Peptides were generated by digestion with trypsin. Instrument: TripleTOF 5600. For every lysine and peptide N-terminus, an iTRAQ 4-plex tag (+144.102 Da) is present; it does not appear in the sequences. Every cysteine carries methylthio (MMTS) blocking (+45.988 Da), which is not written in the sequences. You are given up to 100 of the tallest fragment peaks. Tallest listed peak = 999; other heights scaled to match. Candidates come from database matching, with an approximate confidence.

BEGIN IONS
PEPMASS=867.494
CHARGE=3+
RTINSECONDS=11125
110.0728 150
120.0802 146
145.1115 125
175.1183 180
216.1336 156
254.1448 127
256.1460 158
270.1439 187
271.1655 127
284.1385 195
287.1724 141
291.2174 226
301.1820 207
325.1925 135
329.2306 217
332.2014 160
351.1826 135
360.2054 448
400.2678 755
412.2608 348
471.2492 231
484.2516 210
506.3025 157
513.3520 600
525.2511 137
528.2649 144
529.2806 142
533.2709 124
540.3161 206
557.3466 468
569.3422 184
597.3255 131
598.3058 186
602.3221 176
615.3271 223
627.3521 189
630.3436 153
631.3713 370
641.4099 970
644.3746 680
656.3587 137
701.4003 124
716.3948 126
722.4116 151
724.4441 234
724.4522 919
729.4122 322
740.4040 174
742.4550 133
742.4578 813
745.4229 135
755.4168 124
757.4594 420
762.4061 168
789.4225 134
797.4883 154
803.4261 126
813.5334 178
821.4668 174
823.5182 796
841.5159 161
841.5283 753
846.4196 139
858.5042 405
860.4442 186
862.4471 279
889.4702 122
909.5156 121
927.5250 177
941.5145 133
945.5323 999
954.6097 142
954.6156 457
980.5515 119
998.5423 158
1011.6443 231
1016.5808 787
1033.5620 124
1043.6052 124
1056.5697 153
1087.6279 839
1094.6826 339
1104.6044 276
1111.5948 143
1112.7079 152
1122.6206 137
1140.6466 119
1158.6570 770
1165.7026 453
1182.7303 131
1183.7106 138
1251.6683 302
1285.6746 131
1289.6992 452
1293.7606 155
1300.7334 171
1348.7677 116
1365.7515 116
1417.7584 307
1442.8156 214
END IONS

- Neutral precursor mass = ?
  First m/z − 1.00728, then × 3: 2599.460 Da.

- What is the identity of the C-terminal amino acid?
  Arginine, R.

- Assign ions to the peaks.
  175.1183 [y1]; 270.1439 [int(PTA)]; 329.2306 [b2]; 400.2678 [b3]; 513.3520 [b4]; 540.3161 [y5-NH3]; 557.3466 [y5]; 627.3521 [y6-NH3]; 641.4099 [b5]; 644.3746 [y6]; 724.4441 [b6-H2O]; 742.4578 [b6]; 757.4594 [y7]; 813.5334 [a7]; 823.5182 [b7-H2O]; 841.5283 [b7]; 858.5042 [y8]; 927.5250 [y9-H2O]; 945.5323 [y9]; 954.6097 [b8]; 1011.6443 [b9]; 1016.5808 [y10]; 1087.6279 [y11]; 1094.6826 [b10-H2O]; 1140.6466 [y12-H2O]; 1158.6570 [y12]; 1165.7026 [b11-H2O]; 1183.7106 [b11]; 1289.6992 [y13]; 1293.7606 [b12-H2O]; 1300.7334 [prec++]; 1417.7584 [y14]; 1442.8156 [b13]

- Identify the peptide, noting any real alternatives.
  ALALQTVLGTAQMAAASTLSPTALR (very strong)

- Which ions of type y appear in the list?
  y1, y5, y6, y7, y8, y9, y10, y11, y12, y13 and y14.

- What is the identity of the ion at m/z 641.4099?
  The peak at m/z 641.4099 belongs to b5, i.e. the first 5 residues (ALALQ), charge 1+.